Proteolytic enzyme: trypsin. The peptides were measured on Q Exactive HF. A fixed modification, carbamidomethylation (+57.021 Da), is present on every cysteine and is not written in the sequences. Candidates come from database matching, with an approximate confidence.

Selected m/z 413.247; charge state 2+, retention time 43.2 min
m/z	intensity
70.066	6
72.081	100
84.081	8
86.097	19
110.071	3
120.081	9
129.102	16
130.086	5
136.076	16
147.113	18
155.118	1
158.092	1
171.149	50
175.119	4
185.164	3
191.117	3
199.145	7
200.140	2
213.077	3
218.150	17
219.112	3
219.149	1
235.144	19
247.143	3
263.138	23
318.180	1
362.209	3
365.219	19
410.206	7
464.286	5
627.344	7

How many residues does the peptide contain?
Length: 7 residues.

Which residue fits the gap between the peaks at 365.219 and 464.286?
The two peaks differ by 99.067; this matches valine (V), residue mass 99.068.

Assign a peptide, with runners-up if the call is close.
VVYVFAK [very high]

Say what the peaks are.
147.113 y1; 218.150 y2; 365.219 y3; 464.286 y4; 627.344 y5; 199.145 b2; 362.209 b3; 129.102 y1-H2O; 130.086 y1-NH3; 200.140 y2-H2O; 171.149 a2; 191.117 internal FA-CO; 219.112 internal FA; 219.149 internal VF-CO; 235.144 internal VY-CO; 247.143 internal VF; 263.138 internal VY; 318.180 internal VFA; 410.206 internal YVF; 72.081 immonium V; 84.081 immonium K-NH3; 120.081 immonium F; 136.076 immonium Y

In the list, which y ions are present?
y1, y2, y3, y4 and y5.

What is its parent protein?
Propionyl-CoA carboxylase beta chain (SAMN04488557_1583, A0A1I7NCN1, Hyphomicrobium facile), residues 85 to 91.

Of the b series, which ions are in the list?
b2 and b3.

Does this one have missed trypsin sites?
Zero.